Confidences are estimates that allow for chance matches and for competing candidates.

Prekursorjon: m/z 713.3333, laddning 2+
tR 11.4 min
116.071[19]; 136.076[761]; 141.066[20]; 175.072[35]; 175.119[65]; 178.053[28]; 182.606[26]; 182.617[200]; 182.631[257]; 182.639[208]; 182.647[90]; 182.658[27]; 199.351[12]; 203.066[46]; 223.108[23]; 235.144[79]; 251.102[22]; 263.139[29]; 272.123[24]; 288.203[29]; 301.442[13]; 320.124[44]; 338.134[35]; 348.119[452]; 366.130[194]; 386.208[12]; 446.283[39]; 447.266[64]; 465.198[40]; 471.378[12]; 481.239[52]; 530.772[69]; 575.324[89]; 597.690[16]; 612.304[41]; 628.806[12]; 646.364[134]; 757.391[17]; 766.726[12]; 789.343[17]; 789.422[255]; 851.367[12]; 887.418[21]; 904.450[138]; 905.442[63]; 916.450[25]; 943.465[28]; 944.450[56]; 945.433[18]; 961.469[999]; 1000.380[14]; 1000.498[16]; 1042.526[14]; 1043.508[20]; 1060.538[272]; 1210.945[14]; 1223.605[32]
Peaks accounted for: {"175.119": "y1", "447.266": "y3", "575.324": "y4", "646.364": "y5", "904.450": "y7", "961.469": "y8", "481.239": "y8++", "1060.538": "y9", "530.772": "y9++", "1223.605": "y10", "612.304": "y10++", "203.066": "b2", "366.130": "b3", "465.198": "b4", "757.391": "y6-H2O", "887.418": "y7-NH3", "943.465": "y8-H2O", "944.450": "y8-NH3", "1042.526": "y9-H2O", "1043.508": "y9-NH3", "348.119": "b3-H2O", "175.072": "a2", "338.134": "a3", "223.108": "SY-CO internal", "235.144": "YV-CO internal", "251.102": "SY internal", "263.139": "YV internal", "136.076": "Y immonium"}
Suggested sequence: DSYVGEEAQSK[Carbamidomethyl]R
Est. probability: 75%
Measured neutral mass: 1424.652 Da

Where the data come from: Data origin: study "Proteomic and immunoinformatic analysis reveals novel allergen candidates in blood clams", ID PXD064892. Digested with trypsin. The mass spectrometer was Orbitrap Exploris 240.